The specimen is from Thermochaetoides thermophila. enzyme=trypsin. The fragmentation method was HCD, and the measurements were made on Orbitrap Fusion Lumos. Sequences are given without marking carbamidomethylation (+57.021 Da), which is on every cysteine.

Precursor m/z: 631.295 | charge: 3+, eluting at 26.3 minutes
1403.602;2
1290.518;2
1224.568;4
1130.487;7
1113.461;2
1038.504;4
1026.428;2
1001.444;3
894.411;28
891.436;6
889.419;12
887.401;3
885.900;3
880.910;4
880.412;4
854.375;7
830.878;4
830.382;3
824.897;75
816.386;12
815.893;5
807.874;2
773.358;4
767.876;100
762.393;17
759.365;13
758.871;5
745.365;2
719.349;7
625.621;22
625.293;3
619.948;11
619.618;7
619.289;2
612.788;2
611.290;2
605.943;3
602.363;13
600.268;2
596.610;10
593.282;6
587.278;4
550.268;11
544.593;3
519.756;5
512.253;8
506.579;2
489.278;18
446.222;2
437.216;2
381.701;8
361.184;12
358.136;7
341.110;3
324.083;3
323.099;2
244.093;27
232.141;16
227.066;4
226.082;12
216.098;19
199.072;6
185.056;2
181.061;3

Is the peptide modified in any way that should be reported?
No modification to report.

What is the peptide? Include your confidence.
NENPGRGEFECLKEGR (99%)

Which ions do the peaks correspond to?
216.098: a2+ | 226.082: b2-H2O+ | 227.066: b2-NH3+ | 232.141: y2+ | 244.093: b2+ | 341.110: b3-NH3+ | 358.136: b3+ | 361.184: y3+ | 381.701: y6++ | 437.216: y7-H2O++ | 446.222: y7++ | 489.278: y4+ | 512.253: y13+++ | 519.756: y8++ | 550.268: y14+++ | 593.282: y15+++ | 602.363: y5+ | 612.788: y10++ | 625.293: p-H2O+++ | 625.621: p-NH3+++ | 719.349: y12++ | 745.365: y6-NH3+ | 758.871: y13-H2O++ | 759.365: y13-NH3++ | 762.393: y6+ | 767.876: y13++ | 815.893: y14-H2O++ | 816.386: y14-NH3++ | 824.897: y14++ | 830.878: b14++ | 854.375: b8+ | 880.412: y15-H2O++ | 880.910: y15-NH3++ | 889.419: y15++ | 891.436: y7+ | 1001.444: b9+ | 1038.504: y8+ | 1113.461: b10-NH3+ | 1130.487: b10+ | 1224.568: y10+ | 1290.518: b11+ | 1403.602: b12+